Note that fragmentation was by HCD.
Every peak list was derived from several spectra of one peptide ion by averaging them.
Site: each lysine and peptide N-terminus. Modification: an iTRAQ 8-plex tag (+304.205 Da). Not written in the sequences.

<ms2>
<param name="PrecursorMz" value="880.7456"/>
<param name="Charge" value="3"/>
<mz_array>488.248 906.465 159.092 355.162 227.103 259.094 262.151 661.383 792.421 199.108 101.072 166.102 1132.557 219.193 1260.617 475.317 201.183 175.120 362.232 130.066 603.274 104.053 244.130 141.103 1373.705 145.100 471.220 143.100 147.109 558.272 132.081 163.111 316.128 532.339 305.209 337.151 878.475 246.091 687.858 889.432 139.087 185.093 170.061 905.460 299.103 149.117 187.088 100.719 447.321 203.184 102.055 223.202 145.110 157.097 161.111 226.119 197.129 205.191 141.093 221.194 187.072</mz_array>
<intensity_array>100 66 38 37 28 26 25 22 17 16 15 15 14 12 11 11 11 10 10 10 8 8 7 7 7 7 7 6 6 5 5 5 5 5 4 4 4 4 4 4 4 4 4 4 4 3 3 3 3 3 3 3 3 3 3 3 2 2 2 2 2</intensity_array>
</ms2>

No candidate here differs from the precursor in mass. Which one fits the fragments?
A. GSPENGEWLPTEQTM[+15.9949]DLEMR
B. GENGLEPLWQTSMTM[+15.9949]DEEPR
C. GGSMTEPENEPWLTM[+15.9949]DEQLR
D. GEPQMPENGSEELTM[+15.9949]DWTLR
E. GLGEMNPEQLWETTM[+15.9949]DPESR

Candidate E. Matching b and y ions: 2 for A, 2 for B, 2 for C, 2 for D and 13 for E.

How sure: 0.98
Matched peaks:
Imm-Q: 101.072
Imm-E: 102.055
Imm-M: 104.053
Imm-W: 159.092
y(1): 175.120
internal GE: 187.072
internal PE-CO: 199.108
internal PE: 227.103
internal MN: 246.091
y(2): 262.151
cleaved tag: 305.209
internal WE: 316.128
internal PEQ-H2O: 337.151
internal PEQ: 355.162
b(1): 362.232
a(2): 447.321
y(4)-NH3: 471.220
b(2): 475.317
y(4): 488.248
b(3): 532.339
y(5): 603.274
b(4): 661.383
b(5): 792.421
a(6): 878.475
b(6)-NH3: 889.432
b(6): 906.465
b(8): 1132.557
b(9): 1260.617
b(10): 1373.705